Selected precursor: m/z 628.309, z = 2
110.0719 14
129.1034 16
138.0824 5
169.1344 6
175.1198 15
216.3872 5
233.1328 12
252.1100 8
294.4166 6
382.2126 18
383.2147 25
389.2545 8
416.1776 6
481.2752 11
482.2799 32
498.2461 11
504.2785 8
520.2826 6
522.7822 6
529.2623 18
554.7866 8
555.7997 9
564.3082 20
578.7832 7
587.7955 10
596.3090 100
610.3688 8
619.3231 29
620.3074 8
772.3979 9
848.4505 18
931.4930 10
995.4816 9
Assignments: y1 at 175.1198; y3 at 389.2545; y4 at 504.2785; y7 at 848.4505; y8 at 995.4816; y8^2 at 498.2461; y9^2 at 554.7866; y8-CH4SO at 931.4930; a2 at 233.1328; precursor-CH4SO^2 at 596.3090
What it could be:
1) M[Oxidation]LM[Oxidation]TKDDLTR (confidence 0.99)
Modified residues: oxidation on M1 and oxidation on M3
Theoretical neutral mass: 1254.5948 Da
Share of listed intensity explained: 41%
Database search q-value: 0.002
Protein match: Cytosolic protein (DEACI_0978, A0A8S0W9E1)
Organism: Acididesulfobacillus acetoxydans
Observed mass: 1254.603 Da
Order taken from the database: T4-D6, L8-T9

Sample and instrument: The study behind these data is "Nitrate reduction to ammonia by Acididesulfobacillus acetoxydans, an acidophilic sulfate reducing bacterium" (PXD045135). Sample: Acididesulfobacillus acetoxydans. Recorded for this sample: strain: DSM 29876; material: cells; medium: anoxic basal medium with glycerol and yeast extract; time: mid-exponential phase; treatment: nitrate as electron acceptor (20 mM nitrate). Protein cleavage by trypsin. These are HCD spectra acquired on Orbitrap Exploris 480.